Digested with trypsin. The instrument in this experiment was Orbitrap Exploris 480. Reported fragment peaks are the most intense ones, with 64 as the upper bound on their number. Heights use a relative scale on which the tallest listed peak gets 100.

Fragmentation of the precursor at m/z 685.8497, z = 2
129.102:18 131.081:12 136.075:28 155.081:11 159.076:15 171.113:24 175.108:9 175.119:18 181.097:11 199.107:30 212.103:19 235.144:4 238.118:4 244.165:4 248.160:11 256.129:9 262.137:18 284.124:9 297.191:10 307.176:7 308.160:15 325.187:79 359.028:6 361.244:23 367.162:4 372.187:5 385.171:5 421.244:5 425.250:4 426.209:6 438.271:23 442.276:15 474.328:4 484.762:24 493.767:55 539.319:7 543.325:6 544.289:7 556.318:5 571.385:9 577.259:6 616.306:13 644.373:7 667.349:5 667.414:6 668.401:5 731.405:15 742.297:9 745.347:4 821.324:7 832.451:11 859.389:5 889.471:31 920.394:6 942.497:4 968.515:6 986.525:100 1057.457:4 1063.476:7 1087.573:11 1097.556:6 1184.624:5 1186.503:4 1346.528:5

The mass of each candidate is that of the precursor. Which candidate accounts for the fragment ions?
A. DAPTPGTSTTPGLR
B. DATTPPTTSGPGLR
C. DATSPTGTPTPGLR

A

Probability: 0.99
Interpreted peaks: {"986.525": "y10+", "493.767": "y10++", "889.471": "y9+", "199.107": "int(PT)", "171.113": "int(GL)", "484.762": "y10-H2O++", "175.119": "y1+", "159.076": "a2+", "731.405": "y7+", "442.276": "y4+", "181.097": "int(PT-H2O)", "832.451": "y8+", "155.081": "int(PG)", "1087.573": "y11+", "284.124": "b3+", "256.129": "a3+", "644.373": "y6+", "544.289": "y11++", "543.325": "y5+", "968.515": "y10-H2O+", "385.171": "b4+", "1184.624": "y12+", "425.250": "y4-NH3+", "367.162": "b4-H2O+"}